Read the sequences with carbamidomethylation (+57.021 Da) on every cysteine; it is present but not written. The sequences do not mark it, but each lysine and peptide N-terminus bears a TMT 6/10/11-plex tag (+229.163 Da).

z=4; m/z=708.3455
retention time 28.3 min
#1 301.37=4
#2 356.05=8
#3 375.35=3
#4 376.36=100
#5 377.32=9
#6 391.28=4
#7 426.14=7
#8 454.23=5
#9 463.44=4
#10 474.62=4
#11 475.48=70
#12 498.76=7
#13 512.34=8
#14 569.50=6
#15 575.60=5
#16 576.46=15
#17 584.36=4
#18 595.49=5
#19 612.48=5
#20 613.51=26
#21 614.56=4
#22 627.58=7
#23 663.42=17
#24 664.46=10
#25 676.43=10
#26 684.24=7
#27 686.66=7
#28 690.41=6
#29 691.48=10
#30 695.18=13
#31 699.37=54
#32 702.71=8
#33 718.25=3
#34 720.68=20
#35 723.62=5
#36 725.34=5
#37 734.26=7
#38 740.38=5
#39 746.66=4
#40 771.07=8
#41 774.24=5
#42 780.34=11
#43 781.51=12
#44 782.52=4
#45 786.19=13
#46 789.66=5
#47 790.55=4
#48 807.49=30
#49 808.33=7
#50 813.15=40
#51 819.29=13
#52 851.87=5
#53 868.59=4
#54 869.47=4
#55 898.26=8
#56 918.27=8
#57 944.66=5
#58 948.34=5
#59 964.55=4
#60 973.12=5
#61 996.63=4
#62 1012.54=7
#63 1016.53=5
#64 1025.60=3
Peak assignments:
m/z 301.37: b(1)
m/z 376.36: y(1)
m/z 377.32: y(1) 13C
m/z 475.48: y(2)
m/z 512.34: b(3)
m/z 576.46: y(3)
m/z 613.51: b(4)
m/z 614.56: b(4) 13C
m/z 663.42: y(4)
m/z 720.68: y(5)
m/z 781.51: b(6)
m/z 782.52: b(6) 13C
m/z 807.49: y(6)
m/z 808.33: y(6) 13C
m/z 868.59: b(7)
m/z 898.26: b(17)++
m/z 918.27: y(16)++
m/z 996.63: b(9)
m/z 1012.54: b(19)++
m/z 1025.60: y(19)++
Best hit: APNTPASGANGDGSMSQTQSGSTVK with a sodium ion in place of a proton (+21.982 Da); the site is not settled - 90%
Protein's organism: Achromobacter lyticus

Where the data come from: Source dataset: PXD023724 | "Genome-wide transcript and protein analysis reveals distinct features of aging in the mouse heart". The material is from Mus musculus. Sample details: strain: Diversity Outbred; material: heart; mixed in run: 10 mice of ages 6, 12 and 18 months, both sexes. Digest: trypsin. Instrument and fragmentation method: Orbitrap Fusion, CID. Low-resolution MS/MS; allow 0.5 m/z on fragment masses.